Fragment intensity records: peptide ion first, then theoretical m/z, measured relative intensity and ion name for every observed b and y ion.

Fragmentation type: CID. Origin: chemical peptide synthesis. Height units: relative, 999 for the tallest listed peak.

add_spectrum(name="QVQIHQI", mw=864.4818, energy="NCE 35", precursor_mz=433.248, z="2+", Mz=[132.102,228.134,260.160,319.685,356.193,367.701,397.219,510.303,638.362,734.394], relInt=[214,143,71,428,71,785,999,500,357,143], ann=["y1","b2","y2","y5^2","b3","b6^2","y3","y4","y5","b6"])

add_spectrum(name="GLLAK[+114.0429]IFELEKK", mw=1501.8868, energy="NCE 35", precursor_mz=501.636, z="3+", Mz=[171.113,275.208,284.197,355.234,397.226,453.768,517.334,574.837,597.372,610.356,614.850,646.377,666.898,710.456,723.440,793.445], relInt=[70,50,50,10,20,30,20,170,20,869,10,30,999,20,10,20], ann=["b2","y2","b3","b4","y6^2","y7^2","y4","y8^2","b5","y9^2","b10^2","y5","y10^2","b6","y11^2","y6"])

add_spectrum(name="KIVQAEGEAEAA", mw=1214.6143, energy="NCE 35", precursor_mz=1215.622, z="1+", Mz=[469.313,540.350,669.393,726.414,747.316,855.457,875.374,926.494,974.443,1055.537,1126.574], relInt=[10,50,130,40,20,290,30,330,20,819,999], ann=["b4","b5","b6","b7","y8","b8","y9","b9","y10","b10","b11"])

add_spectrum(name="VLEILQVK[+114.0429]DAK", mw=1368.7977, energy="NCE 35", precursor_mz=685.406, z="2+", Mz=[213.160,218.150,333.177,337.695,342.202,401.725,455.286,458.267,514.809,519.321,568.370,575.315,576.835,579.330,612.353,635.872,674.383,696.429,795.497,802.442,915.526,1028.610,1037.635,1152.662,1157.652,1223.699], relInt=[150,90,320,40,410,80,380,50,70,30,320,639,120,500,100,240,460,120,430,939,999,450,230,220,280,120], ann=["b2","y2","y3","y5^2","b3","y6^2","b4","y7^2","y8^2","b8^2","b5","y4","b9^2","y9^2","b10^2","y10^2","y5","b6","b7","y6","y7","y8","b8","b9","y9","b10"])

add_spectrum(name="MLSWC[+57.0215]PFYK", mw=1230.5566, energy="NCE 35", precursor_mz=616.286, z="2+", Mz=[245.132,310.176,332.164,357.668,450.707,457.245,494.223,518.243,550.765,554.297,678.274,714.328,900.407,922.395,987.439,1085.458,1100.523], relInt=[180,100,70,70,10,10,130,50,70,180,50,270,200,20,999,60,60], ann=["b2","y2","b3","y5^2","y6^2","y3","y7^2","b4","y8^2","y4","b5","y5","y6","b7","y7","b8","y8"])

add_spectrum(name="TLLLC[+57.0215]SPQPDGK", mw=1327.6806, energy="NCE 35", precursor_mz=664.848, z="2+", Mz=[204.134,215.139,319.161,328.223,416.214,441.307,444.698,501.240,544.273,557.782,601.338,614.324,641.325,688.370,728.357,785.423,888.388,913.481,1001.472,1010.534,1114.556,1125.561,1182.582], relInt=[60,180,30,380,769,210,70,50,30,729,190,20,340,100,619,20,999,599,559,10,300,110,40], ann=["y2","b2","y3","b3","y4","b4","y8^2","y9^2","y5","y10^2","b5","y11^2","y6","b6","y7","b7","y8","b8","y9","b9","y10","b10","b11"])

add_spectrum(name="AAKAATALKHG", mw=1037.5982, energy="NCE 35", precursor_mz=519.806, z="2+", Mz=[213.098,271.176,341.193,342.214,349.203,349.713,384.722,413.251,413.761,448.769,454.277,482.290,484.288,514.298,585.336,626.362,697.399,698.420,768.436,826.515,896.531], relInt=[874,125,250,291,42,83,166,375,83,999,208,375,333,624,125,541,541,624,749,833,83], ann=["y2","b3","y3","b4","y7^2","b8^2","y8^2","b5","b9^2","y9^2","y4","b10^2","y10^2","b6","b7","y6","y7","b8","y8","b9","y9"])

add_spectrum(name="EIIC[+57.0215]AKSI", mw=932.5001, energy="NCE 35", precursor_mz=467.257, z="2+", Mz=[132.102,219.134,243.134,289.652,346.194,347.229,356.218,358.194,401.710,402.736,418.266,516.249,578.297,587.286,691.381,715.381,802.413,804.465], relInt=[20,290,270,100,859,999,190,130,709,200,849,40,789,480,549,559,290,10], ann=["y1","y2","b2","y5^2","y6^2","y3","b3","b6^2","b7^2","y7^2","y4","b4","y5","b5","y6","b6","b7","y7"])

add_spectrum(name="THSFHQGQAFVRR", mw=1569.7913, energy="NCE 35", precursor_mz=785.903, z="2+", Mz=[239.114,326.146,430.288,473.214,481.270,549.799,571.262,577.357,610.273,620.797,623.334,648.394,666.850,698.847,735.379,738.332,795.353,833.474,923.412,961.533,994.449,1098.592,1141.517,1240.586,1396.687], relInt=[272,182,45,136,91,227,45,91,272,45,363,182,908,454,409,590,45,227,182,182,136,136,136,182,999], ann=["b2","b3","y3","b4","y8^2","y9^2","b10^2","y4","b5","b11^2","y10^2","y5","y11^2","b12^2","y12^2","b6","b7","y7","b8","y8","b9","y9","b10","b11","b12"])

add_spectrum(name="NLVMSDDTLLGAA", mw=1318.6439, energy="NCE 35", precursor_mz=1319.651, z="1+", Mz=[775.329,862.415,876.377,989.461,1102.545,1159.566,1205.608,1230.604], relInt=[30,10,40,230,549,300,20,999], ann=["b7","y9","b8","b9","b10","b11","y12","b12"])

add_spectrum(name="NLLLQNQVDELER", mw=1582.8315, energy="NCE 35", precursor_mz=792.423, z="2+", Mz=[228.134,304.162,341.218,417.246,454.302,546.288,565.775,582.361,622.318,661.315,678.859,696.404,735.402,760.384,824.462,888.442,923.531,1002.485,1038.558,1130.544,1167.600,1243.628,1280.684,1356.712,1409.727], relInt=[30,80,529,160,210,180,100,150,150,519,719,100,70,370,120,290,200,929,120,899,130,999,100,180,150], ann=["b2","y2","b3","y3","b4","y4","y9^2","b5","y10^2","y5","y11^2","b6","y12^2","y6","b7","y7","b8","y8","b9","y9","b10","y10","b11","y11","b12"])

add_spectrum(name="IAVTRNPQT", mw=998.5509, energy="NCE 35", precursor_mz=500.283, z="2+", Mz=[185.128,284.197,328.198,345.177,376.724,385.245,408.222,440.754,443.741,459.220,541.346,615.321,655.389,716.369,752.441,815.437,880.500,886.474], relInt=[170,90,40,170,60,200,300,999,50,100,150,110,280,350,20,310,30,50], ann=["b2","b3","b6^2","y3","b7^2","b4","y7^2","b8^2","y8^2","y4","b5","y5","b6","y6","b7","y7","b8","y8"])

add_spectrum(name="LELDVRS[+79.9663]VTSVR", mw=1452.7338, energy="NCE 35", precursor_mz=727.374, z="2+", Mz=[243.134,274.187,356.218,361.219,364.671,442.721,462.267,471.245,492.255,496.744,547.268,549.769,561.336,570.313,590.784,606.311,640.318,670.832,884.435,893.413,983.503,992.481,1093.529,1098.530,1180.561,1211.614,1279.629], relInt=[80,90,50,330,20,150,539,110,999,30,20,210,490,60,60,939,230,350,120,50,170,90,80,60,50,30,60], ann=["b2","y2","b3","y3","y6^2","y7^2","y4","b4","y8^2","b8^2","b9^2","y9^2","y5","b5","b10^2","y10^2","b11^2","y11^2","y7","b7","y8","b8","b9","y9","b10","y10","b11"])

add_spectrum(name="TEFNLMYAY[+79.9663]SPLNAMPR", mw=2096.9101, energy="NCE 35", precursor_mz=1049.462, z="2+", Mz=[378.166,403.212,443.234,474.249,492.209,564.749,588.292,600.268,605.293,701.376,736.333,747.319,798.429,803.862,860.883,885.461,899.397,934.417,970.434,998.938,1128.491,1199.528,1213.464,1300.496,1362.591,1493.632,1510.632,1606.716,1624.675,1695.712,1720.759,1826.753,1923.806], relInt=[40,90,20,90,20,30,150,30,110,140,150,50,460,70,50,739,170,250,160,20,599,739,280,160,999,280,70,50,50,80,10,120,10], ann=["b3","y3","y8^2","y4","b4","y9^2","y5","y10^2","b5","y6","b6","y12^2","y7","y13^2","y14^2","y8","b7","y15^2","b8","y16^2","y9","y10","b9","b10","y11","y12","b12","y13","b13","b14","y14","b15","b16"])